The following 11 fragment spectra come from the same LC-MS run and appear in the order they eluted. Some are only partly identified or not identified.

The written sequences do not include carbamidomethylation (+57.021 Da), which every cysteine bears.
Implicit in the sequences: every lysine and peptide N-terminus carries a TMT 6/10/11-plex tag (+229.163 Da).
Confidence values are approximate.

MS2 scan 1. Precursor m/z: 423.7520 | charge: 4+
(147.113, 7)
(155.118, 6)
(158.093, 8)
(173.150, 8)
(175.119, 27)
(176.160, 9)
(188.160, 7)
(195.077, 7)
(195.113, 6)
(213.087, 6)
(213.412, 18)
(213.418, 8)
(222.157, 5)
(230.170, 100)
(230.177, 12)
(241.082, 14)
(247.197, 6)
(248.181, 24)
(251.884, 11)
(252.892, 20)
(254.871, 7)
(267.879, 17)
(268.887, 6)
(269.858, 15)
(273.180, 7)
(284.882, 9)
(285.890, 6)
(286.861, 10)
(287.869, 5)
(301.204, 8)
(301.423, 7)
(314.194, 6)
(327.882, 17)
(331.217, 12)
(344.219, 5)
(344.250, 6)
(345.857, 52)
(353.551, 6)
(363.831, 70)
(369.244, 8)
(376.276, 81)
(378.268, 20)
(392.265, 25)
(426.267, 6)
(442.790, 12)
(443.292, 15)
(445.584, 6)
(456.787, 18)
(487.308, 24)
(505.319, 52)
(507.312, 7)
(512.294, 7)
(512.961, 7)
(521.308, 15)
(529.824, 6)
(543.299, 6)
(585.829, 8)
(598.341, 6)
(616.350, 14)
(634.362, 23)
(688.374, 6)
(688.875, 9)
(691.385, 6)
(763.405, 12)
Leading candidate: RGKEEEEK
Probability: 75%
Close rivals: something unlisted (25%)
Measured neutral mass: 1690.979 Da
Peak labels: 230.17 is cleaved tag | 376.28 is y1 | 505.32 is y2 | 392.27 is b3-NH3²⁺ | 487.31 is y2-H2O | 634.36 is y3 | 456.79 is b4-NH3²⁺ | 443.29 is b2 | 521.31 is b5-NH3²⁺ | 616.35 is y3-H2O | 763.41 is y4 | 585.83 is b6-NH3²⁺ | 529.82 is b5²⁺ | 426.27 is b2-NH3 | 353.55 is b5³⁺

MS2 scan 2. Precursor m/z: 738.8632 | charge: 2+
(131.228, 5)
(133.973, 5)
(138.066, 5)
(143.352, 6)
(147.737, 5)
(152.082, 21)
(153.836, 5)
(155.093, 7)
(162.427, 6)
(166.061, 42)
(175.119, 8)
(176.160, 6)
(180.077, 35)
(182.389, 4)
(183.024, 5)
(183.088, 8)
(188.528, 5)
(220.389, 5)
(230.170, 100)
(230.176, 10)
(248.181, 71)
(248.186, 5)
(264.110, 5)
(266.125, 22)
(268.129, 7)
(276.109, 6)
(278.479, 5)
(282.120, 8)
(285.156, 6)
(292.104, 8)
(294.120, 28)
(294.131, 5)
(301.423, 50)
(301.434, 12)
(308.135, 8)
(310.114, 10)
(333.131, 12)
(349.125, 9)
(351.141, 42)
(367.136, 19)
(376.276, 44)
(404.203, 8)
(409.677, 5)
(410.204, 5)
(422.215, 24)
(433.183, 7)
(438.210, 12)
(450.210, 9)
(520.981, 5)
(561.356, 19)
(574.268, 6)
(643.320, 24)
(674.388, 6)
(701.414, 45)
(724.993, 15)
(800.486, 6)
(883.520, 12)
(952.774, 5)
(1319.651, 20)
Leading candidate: not identified
Measured neutral mass: 1475.712 Da

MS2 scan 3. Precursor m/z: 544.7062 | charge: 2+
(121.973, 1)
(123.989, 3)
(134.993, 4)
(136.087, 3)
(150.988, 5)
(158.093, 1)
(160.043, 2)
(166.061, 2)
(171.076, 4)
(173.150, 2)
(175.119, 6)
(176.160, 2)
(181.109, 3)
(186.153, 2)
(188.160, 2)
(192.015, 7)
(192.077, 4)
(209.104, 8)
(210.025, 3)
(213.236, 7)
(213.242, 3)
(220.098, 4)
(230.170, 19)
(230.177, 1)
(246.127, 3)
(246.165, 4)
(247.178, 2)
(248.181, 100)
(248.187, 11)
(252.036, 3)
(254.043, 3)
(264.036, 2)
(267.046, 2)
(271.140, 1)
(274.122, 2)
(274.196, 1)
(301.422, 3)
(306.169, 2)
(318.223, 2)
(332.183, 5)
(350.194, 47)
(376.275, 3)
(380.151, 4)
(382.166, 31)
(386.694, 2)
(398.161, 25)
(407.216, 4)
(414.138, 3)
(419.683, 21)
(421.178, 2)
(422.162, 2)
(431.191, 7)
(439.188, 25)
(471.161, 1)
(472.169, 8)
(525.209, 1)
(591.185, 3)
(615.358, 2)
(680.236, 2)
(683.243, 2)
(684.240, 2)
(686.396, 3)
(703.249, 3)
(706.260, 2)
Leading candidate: no confident match
Measured neutral mass: 1087.398 Da

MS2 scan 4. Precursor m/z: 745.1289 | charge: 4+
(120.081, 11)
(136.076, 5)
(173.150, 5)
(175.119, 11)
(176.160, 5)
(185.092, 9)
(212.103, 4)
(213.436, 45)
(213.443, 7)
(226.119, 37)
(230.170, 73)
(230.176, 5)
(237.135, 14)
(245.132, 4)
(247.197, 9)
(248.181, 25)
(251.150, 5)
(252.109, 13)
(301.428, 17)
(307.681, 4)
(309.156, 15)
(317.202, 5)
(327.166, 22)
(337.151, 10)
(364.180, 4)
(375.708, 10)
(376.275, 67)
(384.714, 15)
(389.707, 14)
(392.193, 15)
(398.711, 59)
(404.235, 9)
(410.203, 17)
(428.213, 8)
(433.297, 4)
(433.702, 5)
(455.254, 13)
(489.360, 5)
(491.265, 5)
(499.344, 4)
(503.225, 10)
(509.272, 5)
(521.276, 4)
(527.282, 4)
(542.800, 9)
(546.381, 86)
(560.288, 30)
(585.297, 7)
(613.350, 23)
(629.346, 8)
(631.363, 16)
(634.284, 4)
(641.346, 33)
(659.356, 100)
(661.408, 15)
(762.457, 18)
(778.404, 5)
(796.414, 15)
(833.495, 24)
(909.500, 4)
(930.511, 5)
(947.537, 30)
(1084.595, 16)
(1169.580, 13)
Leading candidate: none found
Measured neutral mass: 2976.486 Da

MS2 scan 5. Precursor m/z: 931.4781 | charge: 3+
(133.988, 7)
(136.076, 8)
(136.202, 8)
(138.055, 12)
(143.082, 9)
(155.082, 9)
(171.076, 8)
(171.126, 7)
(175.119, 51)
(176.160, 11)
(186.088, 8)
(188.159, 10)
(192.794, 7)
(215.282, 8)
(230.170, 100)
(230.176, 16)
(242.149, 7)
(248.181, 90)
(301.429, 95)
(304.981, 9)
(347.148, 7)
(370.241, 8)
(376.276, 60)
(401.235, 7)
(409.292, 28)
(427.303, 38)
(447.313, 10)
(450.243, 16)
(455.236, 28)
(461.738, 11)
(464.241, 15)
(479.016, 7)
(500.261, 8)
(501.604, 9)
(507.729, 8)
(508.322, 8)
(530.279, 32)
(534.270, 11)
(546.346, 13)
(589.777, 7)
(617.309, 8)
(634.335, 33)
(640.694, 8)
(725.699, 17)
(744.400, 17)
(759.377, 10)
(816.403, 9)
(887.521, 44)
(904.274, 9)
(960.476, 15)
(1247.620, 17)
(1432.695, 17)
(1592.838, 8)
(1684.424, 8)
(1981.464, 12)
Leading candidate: unknown
Measured neutral mass: 2791.412 Da

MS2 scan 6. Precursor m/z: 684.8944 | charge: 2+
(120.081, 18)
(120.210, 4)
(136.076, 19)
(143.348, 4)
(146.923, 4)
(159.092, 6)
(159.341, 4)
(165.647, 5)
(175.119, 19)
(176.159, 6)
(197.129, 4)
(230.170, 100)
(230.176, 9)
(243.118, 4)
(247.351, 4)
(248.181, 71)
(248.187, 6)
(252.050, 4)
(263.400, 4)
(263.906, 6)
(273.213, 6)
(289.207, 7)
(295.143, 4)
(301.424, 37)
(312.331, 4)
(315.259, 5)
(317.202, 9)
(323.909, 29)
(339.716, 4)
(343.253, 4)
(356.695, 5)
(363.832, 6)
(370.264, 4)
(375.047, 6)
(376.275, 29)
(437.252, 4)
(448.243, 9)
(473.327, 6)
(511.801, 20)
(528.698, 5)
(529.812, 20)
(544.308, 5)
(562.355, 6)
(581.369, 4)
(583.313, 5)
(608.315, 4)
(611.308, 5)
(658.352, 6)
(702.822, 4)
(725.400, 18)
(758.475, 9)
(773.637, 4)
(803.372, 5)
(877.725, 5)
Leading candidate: SMYPVWK
Probability: 60%
Close rivals: something unlisted (40%)
Measured neutral mass: 1367.774 Da
Peak labels: 230.17 is cleaved tag | 376.28 is y1 | 136.08 is Y immonium | 448.24 is b2 | 758.48 is y4 | 317.20 is b1 | 289.21 is a1 | 562.36 is y2 | 159.09 is W immonium | 611.31 is b3 | 583.31 is a3

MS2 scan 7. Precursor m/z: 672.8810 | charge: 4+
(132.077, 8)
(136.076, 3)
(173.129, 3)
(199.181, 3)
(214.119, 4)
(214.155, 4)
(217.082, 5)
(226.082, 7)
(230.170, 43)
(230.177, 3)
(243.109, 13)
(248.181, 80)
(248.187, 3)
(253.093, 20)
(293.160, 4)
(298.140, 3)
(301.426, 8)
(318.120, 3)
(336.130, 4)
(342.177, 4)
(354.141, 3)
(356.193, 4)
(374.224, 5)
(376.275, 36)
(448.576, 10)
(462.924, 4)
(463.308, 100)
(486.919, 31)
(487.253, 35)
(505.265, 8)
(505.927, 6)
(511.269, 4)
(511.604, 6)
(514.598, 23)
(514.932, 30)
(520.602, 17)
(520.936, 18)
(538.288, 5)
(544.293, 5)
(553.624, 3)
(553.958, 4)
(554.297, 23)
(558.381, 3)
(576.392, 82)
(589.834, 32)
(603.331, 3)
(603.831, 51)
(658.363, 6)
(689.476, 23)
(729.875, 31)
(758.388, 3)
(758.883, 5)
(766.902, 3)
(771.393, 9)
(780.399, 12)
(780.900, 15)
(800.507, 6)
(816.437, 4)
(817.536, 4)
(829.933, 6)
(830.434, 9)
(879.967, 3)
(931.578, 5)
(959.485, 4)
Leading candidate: unidentified
Measured neutral mass: 2687.495 Da

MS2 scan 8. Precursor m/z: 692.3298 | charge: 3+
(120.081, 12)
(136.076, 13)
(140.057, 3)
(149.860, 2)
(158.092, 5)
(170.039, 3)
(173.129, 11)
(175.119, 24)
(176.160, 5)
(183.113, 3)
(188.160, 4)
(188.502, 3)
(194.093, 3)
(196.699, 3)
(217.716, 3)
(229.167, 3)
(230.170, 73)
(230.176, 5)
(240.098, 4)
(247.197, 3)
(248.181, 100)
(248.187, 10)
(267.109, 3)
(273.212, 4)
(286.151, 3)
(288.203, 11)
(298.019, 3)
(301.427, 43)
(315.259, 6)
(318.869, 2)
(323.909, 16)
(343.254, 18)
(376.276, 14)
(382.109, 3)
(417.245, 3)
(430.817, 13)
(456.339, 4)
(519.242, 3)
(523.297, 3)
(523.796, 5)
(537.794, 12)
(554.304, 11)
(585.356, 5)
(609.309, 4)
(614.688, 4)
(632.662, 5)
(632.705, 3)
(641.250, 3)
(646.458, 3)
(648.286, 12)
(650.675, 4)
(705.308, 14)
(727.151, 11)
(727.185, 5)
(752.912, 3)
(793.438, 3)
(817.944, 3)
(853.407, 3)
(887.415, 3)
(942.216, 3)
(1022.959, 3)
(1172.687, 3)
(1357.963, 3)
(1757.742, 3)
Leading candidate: none found
Measured neutral mass: 2073.968 Da

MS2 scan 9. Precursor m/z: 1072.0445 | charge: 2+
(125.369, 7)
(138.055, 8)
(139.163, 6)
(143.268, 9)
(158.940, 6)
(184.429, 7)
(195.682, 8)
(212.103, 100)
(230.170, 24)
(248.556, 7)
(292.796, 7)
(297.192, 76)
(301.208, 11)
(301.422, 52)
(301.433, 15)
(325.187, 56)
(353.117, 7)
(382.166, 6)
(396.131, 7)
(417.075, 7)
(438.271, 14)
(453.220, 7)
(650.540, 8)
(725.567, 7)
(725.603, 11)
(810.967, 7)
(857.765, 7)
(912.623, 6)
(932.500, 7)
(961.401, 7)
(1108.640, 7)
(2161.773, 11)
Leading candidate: unidentified
Measured neutral mass: 2142.074 Da

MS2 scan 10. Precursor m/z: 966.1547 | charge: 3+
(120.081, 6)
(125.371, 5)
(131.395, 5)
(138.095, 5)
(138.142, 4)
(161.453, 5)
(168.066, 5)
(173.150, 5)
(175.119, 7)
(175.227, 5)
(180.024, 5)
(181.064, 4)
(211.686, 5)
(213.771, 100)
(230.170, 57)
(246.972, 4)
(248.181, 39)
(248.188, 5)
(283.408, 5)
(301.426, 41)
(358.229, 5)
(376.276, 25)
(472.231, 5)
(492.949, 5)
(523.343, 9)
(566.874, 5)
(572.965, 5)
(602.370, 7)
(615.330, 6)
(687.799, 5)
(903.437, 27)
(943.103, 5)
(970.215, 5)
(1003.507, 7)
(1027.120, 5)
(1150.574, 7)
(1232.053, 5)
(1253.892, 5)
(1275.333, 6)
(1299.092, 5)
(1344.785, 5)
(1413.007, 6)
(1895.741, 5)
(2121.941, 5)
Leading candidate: unassigned
Measured neutral mass: 2895.442 Da

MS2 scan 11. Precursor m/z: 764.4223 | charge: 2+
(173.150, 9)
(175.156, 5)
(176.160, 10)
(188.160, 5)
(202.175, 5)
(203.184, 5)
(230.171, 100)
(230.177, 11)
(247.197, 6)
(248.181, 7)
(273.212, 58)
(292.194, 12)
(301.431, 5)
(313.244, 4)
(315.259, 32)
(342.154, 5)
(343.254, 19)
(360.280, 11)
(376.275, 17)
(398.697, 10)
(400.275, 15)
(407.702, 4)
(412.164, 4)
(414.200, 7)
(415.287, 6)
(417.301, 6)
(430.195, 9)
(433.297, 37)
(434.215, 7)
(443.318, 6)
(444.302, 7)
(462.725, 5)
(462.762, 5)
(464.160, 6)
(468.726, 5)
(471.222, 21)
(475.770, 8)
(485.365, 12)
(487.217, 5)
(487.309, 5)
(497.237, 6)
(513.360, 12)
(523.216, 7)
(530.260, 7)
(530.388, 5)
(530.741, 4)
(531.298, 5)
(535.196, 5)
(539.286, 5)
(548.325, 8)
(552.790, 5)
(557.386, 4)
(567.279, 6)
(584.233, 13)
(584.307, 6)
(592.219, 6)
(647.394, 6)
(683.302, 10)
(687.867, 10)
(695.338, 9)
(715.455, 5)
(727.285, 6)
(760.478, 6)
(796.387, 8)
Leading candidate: unassigned
Measured neutral mass: 1526.830 Da

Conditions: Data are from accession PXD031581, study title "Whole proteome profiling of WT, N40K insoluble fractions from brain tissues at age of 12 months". The sample was obtained from Mus musculus. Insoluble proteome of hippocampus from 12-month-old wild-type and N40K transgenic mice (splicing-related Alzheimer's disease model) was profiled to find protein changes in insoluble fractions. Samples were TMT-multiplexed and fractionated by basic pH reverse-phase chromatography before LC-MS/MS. Sample details: run type: fraction series; material: hippocampus; time: 12 months of age; extract: RIPA-insoluble fraction (8 M urea, 2% SDS); tmt mix: wild type and N40K transgenic; fraction: 33. The protein sample was treated with trypsin for digestion. Spectra were acquired by HCD fragmentation; the instrument was Q Exactive HF.